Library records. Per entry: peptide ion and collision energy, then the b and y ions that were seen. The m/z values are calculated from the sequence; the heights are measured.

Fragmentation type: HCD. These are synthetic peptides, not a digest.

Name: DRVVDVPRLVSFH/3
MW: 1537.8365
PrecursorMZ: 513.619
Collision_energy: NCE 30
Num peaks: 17
156.0768 100 y1
272.1353 3 b2
303.1452 7 y2
390.1772 3 y3
428.2454 8 y7(2+)
469.2643 8 b8(2+)
470.2722 10 b4
477.7796 92 y8(2+)
525.8063 2 b9(2+)
575.3406 8 b10(2+)
584.8273 5 y10(2+)
585.2991 75 b5
602.3297 5 y5
618.8566 29 b11(2+)
634.3615 7 y11(2+)
684.3675 10 b6
692.3908 76 b12(2+)

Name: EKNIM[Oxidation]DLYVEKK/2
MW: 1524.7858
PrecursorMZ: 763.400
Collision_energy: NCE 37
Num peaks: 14
147.1128 68 y1
258.1448 68 b2
275.2078 100 y2
372.1878 82 b3
404.2504 53 y3
503.3188 53 y4
634.8314 12 y10(2+)
666.3821 29 y5
779.4662 44 y6
894.4931 41 y7
1041.5286 44 y8
1122.5499 12 b9
1154.6125 12 y9
1268.6555 15 y10

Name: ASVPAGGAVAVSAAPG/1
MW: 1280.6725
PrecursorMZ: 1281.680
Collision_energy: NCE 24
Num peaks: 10
611.3148 8 b8
710.3832 23 b9
781.4203 29 b10
880.4887 29 b11
967.5208 11 b12
1024.5422 24 y13
1038.5579 21 b13
1109.5950 100 b14
1123.6106 2 y14
1206.6477 3 b15

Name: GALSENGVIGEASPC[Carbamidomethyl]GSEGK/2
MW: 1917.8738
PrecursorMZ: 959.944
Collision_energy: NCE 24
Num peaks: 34
204.1343 7 y2
242.1499 4 b3
329.1819 5 b4
333.1768 4 y3
420.2089 3 y4
458.2245 4 b5
477.2303 7 y5
572.2675 5 b6
629.2889 4 b7
637.2610 2 y6
728.3574 18 b8
731.3356 2 y15(2+)
734.3138 51 y7
795.8569 2 y16(2+)
821.3458 34 y8
839.3729 9 y17(2+)
841.4414 20 b9
892.3829 26 y9
895.9149 5 y18(2+)
898.4629 4 b10
931.4335 2 y19(2+)
1021.4255 11 y10
1027.5055 6 b11
1078.4470 100 y11
1098.5426 8 b12
1185.5746 13 b13
1191.5310 70 y12
1290.5995 7 y13
1347.6208 17 y14
1442.6581 2 b15
1461.6638 14 y15
1590.7064 4 y16
1677.7384 3 y17
1715.7542 2 b18

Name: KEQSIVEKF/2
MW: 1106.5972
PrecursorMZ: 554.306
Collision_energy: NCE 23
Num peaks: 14
166.0863 17 y1
258.1448 16 b2
294.1812 33 y2
386.2034 8 b3
423.2238 17 y3
471.7664 22 b8(2+)
522.2922 13 y4
586.3195 22 b5
685.3879 48 b6
722.4083 8 y6
814.4305 100 b7
850.4669 17 y7
942.5255 26 b8
979.5095 44 y8